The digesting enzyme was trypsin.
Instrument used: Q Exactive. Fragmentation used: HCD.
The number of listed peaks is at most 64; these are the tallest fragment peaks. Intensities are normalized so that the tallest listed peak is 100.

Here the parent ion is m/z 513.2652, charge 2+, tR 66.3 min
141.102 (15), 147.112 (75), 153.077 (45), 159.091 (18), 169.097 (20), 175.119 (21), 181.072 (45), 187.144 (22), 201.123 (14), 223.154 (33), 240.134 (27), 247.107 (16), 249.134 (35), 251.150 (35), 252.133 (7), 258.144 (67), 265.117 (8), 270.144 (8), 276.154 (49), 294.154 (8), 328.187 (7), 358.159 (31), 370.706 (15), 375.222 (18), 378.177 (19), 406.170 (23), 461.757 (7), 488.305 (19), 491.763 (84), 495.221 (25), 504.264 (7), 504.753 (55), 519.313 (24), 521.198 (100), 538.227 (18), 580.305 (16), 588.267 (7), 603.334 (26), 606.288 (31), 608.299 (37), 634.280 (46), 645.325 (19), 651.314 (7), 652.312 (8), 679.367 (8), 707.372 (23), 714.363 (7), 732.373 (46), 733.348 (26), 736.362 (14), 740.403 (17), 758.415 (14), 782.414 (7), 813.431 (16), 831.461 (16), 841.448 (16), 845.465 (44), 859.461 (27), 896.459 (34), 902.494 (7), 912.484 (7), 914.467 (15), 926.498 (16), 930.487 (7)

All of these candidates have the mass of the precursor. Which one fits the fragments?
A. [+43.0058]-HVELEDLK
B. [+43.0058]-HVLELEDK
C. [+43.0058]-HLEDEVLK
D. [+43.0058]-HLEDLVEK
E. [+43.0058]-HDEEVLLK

D - [+43.0058]-HLEDLVEK. Ion types: b and y; matched: 6 for A, 4 for B, 8 for C, 11 for D and 3 for E.

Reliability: 0.90
Matched peaks: 147.11 [y(1)], 153.08 [a(1)], 181.07 [b(1)], 258.14 [y(2)-H2O], 276.15 [y(2)], 294.15 [b(2)], 328.19 [int DLV], 358.16 [int LED], 375.22 [y(3)], 488.31 [y(4)], 504.26 [precursor-H2O²⁺], 504.75 [precursor-NH3²⁺], 538.23 [b(4)], 603.33 [y(5)], 651.31 [b(5)], 714.36 [y(6)-H2O], 732.37 [y(6)], 845.47 [y(7)]